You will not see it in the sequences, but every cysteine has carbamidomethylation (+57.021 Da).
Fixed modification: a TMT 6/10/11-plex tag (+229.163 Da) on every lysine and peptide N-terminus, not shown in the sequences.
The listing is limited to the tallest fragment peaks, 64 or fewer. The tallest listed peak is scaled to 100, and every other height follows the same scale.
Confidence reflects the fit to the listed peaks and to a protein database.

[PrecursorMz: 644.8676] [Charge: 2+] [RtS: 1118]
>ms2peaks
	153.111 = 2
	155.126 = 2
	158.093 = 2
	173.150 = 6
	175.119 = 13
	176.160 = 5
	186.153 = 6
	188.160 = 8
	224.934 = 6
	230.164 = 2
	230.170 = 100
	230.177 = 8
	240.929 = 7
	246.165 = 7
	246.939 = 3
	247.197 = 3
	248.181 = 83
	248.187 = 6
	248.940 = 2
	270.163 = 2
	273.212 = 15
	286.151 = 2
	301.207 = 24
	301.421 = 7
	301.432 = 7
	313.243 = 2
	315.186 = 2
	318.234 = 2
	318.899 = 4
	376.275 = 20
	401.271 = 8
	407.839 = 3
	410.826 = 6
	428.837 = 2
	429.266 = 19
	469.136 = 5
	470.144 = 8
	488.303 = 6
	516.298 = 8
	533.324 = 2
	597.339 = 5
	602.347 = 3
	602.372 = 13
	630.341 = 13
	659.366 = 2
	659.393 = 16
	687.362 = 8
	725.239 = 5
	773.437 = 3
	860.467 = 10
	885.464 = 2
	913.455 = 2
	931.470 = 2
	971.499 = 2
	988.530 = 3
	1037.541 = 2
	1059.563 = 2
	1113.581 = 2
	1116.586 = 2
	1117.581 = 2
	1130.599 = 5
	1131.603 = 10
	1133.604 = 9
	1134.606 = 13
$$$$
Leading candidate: AQSNGPEK (very strong, 99%)
Error: +1.4 ppm; Species: Mus musculus; Precursor neutral mass: 1287.721 Da; Order not shown by the fragments: P6-E7
Marked peaks:
mz,ion
230.170,tag ion
301.207,b(1)
376.275,y(1)
429.266,b(2)
659.393,y(4)
273.212,a(1)
602.372,y(3)
630.341,b(4)
860.467,y(6)
516.298,b(3)
401.271,a(2)
687.362,b(5)
488.303,a(3)
773.437,y(5)
988.530,y(7)
602.347,a(4)
913.455,b(7)
971.499,y(7)-NH3
885.464,a(7)
659.366,a(5)

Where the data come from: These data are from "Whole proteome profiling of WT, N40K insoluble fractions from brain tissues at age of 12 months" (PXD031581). Sampled organism(s): Mus musculus. Peptides were produced with trypsin as the protease. Measured on Q Exactive HF (HCD).